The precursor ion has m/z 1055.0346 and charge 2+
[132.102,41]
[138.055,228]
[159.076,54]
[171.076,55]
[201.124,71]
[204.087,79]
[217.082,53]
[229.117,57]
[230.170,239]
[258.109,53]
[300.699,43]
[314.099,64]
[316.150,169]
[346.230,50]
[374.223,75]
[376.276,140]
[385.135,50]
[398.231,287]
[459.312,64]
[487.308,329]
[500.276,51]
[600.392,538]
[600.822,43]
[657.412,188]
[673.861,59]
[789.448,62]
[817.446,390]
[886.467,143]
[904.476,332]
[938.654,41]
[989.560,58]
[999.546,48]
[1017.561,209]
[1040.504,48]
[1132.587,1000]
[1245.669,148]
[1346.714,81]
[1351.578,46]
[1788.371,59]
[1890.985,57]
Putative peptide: (tmt)-GSLLGC(cam)SIDITSAADSEAI (almost certain)
Formula: C85[13C]4H150N21[15N]O34S; Precursor mass error: +1.7 ppm; Backbone bonds with an ion: 11 of 18; Observed mass: 2108.055 Da; Peptide ends: one end was not made by the enzyme; Order not fixed by the main ion series: G1-S2, S12-A18
Peak assignments:
132.102	y1
374.223	b2
487.308	b3
600.392	b4
657.412	b5
817.446	b6
904.476	b7
1017.561	b8
1132.587	b9
1245.669	b10
1346.714	b11
886.467	b7-H2O
999.546	b8-H2O
346.230	a2
459.312	a3
789.448	a6
989.560	a8
159.076	internal SA
201.124	internal SL
217.082	internal SE
229.117	internal ID
258.109	internal AAD
316.150	internal SID
230.170	cleaved tag

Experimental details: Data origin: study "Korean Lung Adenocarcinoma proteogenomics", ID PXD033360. Species of origin: Homo sapiens. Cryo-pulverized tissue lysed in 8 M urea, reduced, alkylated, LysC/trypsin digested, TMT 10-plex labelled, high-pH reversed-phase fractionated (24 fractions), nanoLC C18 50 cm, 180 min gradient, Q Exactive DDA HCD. Sample conditions: material: lung tissue; clinical group: never-smoker lung adenocarcinoma without EGFR or ALK alteration; extract: tryptic peptides, high-pH reversed-phase fraction, global proteome; fraction: 14. Peptides were produced with trypsin as the protease. Run on Q Exactive, fragmented with HCD.